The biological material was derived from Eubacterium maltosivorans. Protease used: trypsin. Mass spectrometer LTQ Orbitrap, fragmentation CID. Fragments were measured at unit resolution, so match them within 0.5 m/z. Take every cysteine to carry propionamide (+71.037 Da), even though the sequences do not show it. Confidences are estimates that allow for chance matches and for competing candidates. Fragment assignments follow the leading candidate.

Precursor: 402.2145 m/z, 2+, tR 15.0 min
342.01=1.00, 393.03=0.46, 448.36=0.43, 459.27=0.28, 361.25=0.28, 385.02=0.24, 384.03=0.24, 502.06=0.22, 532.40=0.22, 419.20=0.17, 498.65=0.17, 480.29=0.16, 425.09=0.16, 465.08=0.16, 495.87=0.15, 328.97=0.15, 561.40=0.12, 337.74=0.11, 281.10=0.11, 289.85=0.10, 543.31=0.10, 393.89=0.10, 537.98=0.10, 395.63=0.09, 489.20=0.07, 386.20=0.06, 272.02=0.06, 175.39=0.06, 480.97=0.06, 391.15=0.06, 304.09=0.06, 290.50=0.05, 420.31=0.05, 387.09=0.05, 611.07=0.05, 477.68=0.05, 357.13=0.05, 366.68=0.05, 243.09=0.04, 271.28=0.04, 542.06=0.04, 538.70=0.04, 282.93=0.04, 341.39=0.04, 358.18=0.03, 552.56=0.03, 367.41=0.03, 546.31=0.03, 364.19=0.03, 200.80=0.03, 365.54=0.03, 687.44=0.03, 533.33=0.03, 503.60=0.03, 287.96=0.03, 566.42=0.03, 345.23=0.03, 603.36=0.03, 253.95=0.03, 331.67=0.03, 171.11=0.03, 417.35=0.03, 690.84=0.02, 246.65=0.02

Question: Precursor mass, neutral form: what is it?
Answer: Take the m/z, subtract 1.00728, multiply what remains by 2, and you get 802.414 Da.

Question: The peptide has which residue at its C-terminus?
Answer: That is arginine (R).

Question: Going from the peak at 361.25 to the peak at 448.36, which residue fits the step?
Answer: Gap 87.11: serine (S), residue mass 87.03.

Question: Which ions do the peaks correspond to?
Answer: 243.09 b(2), 337.74 y(6)^2, 361.25 y(3), 393.03 parent-H2O^2, 448.36 y(4), 543.31 y(5)-H2O, 561.40 y(5)

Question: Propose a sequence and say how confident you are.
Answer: EILSADR - 90%; else ISALEDR - 5%